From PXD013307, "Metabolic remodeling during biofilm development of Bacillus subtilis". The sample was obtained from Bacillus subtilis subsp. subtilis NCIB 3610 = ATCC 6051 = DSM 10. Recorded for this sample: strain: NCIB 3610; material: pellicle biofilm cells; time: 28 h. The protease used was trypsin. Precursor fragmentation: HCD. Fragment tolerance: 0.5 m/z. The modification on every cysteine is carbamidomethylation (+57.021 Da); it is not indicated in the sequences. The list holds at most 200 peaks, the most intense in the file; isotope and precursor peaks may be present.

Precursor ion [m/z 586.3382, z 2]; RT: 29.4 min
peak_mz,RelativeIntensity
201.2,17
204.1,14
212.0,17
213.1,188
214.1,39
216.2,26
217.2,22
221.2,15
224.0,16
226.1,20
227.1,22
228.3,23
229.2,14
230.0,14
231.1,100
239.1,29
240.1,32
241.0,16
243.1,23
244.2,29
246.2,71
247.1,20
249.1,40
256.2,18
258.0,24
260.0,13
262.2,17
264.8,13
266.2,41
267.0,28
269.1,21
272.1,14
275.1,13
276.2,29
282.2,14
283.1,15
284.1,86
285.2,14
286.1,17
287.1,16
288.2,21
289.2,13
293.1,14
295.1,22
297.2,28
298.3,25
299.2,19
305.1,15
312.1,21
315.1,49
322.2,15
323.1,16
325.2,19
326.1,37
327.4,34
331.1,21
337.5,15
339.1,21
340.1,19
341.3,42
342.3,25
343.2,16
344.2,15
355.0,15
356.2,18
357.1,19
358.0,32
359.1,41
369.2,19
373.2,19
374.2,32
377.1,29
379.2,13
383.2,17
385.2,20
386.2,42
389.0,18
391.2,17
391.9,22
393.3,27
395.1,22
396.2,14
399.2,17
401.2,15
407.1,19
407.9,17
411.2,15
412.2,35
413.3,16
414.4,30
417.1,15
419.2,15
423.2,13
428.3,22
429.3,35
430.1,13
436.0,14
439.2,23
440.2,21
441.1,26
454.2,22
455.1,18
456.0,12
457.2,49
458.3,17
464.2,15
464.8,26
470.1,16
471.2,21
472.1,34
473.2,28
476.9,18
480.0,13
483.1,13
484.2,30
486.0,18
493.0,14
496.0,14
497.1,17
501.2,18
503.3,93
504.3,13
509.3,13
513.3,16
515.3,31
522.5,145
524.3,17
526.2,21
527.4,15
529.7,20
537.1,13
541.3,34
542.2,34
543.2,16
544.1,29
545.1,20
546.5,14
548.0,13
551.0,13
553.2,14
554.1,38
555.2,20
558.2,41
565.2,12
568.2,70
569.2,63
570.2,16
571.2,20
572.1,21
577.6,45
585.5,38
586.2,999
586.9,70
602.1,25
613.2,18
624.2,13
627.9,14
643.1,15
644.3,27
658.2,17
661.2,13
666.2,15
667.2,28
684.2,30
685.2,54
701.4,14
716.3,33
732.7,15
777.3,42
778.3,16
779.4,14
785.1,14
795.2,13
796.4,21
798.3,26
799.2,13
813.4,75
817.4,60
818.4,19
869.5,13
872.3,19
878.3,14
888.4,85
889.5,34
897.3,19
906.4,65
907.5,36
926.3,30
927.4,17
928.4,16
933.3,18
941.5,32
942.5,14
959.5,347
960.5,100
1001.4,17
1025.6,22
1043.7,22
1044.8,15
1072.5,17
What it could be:
1) VIAATNVNIEK (0.99)
Formula: C51H90N14O17
Calculated monoisotopic mass: 1170.6608 Da
Error: +0.9 ppm
Explained intensity: 19%
Precursor neutral mass: 1170.662 Da
Order not fixed by the main ion series: V1-I2, N6-V7, N8-I9
Matched peaks: b(2) at 213.1, a(3) at 256.2, b(3)-H2O at 266.2, y(2) at 276.2, b(3) at 284.1, y(4) at 503.3, y(4) isotope at 504.3, precursor-H2O++ at 577.6, y(6) at 716.3, y(7) at 817.4, y(7) isotope at 818.4, y(8) at 888.4, y(8) isotope at 889.5, y(9)-H2O at 941.5, y(9)-H2O isotope at 942.5, y(9) at 959.5, y(9) isotope at 960.5, b(10) at 1025.6